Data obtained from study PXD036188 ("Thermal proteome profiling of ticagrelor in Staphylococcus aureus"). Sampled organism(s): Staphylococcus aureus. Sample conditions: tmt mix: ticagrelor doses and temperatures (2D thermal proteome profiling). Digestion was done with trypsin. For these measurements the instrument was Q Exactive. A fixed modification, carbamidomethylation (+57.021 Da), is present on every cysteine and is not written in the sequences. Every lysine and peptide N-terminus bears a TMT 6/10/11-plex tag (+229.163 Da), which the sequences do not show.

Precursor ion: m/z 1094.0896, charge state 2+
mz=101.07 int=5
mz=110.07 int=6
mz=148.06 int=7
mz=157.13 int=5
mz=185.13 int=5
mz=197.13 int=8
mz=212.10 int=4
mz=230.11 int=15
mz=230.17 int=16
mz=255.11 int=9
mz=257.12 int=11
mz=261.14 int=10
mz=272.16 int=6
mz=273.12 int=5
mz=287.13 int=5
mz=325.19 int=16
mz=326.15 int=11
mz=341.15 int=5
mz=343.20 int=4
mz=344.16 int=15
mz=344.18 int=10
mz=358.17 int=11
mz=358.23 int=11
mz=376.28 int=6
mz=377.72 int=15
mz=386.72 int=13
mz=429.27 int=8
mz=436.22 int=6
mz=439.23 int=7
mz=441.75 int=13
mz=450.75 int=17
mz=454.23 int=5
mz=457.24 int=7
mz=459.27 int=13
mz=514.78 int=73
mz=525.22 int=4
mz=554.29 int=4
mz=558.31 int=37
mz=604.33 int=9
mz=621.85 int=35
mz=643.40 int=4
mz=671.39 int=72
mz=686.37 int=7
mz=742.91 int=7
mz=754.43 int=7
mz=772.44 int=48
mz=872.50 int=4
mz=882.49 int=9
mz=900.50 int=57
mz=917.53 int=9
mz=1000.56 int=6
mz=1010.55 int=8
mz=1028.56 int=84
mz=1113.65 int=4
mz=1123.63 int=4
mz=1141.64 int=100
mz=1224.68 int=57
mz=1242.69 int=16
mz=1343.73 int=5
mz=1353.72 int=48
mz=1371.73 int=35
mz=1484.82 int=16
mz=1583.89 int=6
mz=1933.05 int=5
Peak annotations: 101.07 is imm Q | 148.06 is y1 | 157.13 is internal AL-CO | 185.13 is internal AL | 212.10 is internal TQ-H2O | 230.11 is internal TQ | 230.17 is cleaved tag | 257.12 is internal QQ | 261.14 is y2 | 273.12 is internal GGSA | 287.13 is internal GSAA | 325.19 is internal ITQ-H2O | 343.20 is internal ITQ | 344.18 is internal EIT | 358.17 is internal TQQ | 358.23 is b1 | 429.27 is b2 | 558.31 is b3 | 643.40 is a4 | 671.39 is b4 | 754.43 is b5-H2O | 772.44 is b5 | 872.50 is a6 | 882.49 is b6-H2O | 900.50 is b6 | 1000.56 is a7 | 1010.55 is b7-H2O | 1028.56 is b7 | 1113.65 is a8 | 1123.63 is b8-H2O | 1141.64 is b8 | 1224.68 is b9-H2O | 1242.69 is b9 | 1343.73 is a10 | 1353.72 is b10-H2O | 1371.73 is b10 | 1484.82 is b11 | 1583.89 is b12
ID: QAEITQQITEIVGGSAALE
Probability correct: 99%
PTMs: only the fixed ones | Molecular formula: C91[13C]4H160N23[15N]O34 | Monoisotopic mass: 2186.1633 Da | Explained intensity: 71% | Backbone bonds with an ion: 14 of 18 | Protein match: ATP synthase gamma chain (atpG, Q99SF4) | Location: 270-288 | Organism: Staphylococcus aureus | Precursor neutral mass: 2186.165 Da